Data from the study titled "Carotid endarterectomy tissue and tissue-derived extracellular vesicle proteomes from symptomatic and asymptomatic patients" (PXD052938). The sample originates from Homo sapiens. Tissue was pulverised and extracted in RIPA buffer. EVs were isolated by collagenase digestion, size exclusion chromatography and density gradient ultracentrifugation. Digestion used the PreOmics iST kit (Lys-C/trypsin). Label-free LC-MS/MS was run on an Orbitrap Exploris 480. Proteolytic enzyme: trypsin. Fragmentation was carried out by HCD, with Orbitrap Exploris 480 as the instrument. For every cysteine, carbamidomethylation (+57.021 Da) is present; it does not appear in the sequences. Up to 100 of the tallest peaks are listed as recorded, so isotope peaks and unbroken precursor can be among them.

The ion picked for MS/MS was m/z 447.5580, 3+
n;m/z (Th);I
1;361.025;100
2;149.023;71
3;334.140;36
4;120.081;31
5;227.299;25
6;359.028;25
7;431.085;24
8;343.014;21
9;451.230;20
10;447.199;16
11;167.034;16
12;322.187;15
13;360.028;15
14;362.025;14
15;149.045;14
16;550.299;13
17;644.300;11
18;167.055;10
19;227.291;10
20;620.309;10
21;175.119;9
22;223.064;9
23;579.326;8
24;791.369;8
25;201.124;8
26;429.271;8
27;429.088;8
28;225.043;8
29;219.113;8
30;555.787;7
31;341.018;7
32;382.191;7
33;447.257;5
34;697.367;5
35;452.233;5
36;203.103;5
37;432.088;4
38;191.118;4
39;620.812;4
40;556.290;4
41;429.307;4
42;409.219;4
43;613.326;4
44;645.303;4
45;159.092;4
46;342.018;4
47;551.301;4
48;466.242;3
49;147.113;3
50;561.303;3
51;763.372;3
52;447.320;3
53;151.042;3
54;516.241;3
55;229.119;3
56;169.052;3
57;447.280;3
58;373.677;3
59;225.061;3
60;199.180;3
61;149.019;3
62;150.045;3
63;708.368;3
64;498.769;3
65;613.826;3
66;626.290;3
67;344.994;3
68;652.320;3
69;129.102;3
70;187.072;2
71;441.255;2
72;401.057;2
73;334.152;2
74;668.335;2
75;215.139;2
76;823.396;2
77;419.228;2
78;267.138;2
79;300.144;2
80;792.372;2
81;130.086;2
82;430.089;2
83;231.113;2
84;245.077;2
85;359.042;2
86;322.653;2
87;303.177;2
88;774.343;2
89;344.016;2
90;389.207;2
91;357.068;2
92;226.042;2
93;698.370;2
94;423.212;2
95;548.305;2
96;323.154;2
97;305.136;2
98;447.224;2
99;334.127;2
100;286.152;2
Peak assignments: y1 = 175.119 | y2 = 322.187 | y3 = 451.230 | y4 = 550.299 | y5 = 697.367 | y8(2+) = 555.787 | y9(2+) = 620.309 | b4 = 516.241 | b5 = 644.300 | b5(2+) = 322.653 | b6 = 791.369 | y4-17(2+) = 267.138 | b5-18 = 626.290 | b6-17 = 774.343 | a2 = 203.103 | a6 = 763.372 | immonium F = 120.081 | b5(2+) iso1 = 323.154 | y3 iso1 = 452.233 | y4 iso1 = 551.301 | y8(2+) iso1 = 556.290 | y9(2+) iso1 = 620.812 | b5 iso1 = 645.303 | y5 iso1 = 698.370 | b6 iso1 = 792.372
Proposed sequence: TEREQFVEFR
Probability: 0.99
Close rivals: none
Precursor error: +0.1 ppm
Protein match: Calumenin (CALU, O43852)
Organism: Homo sapiens
Neutral mass: 1339.652 Da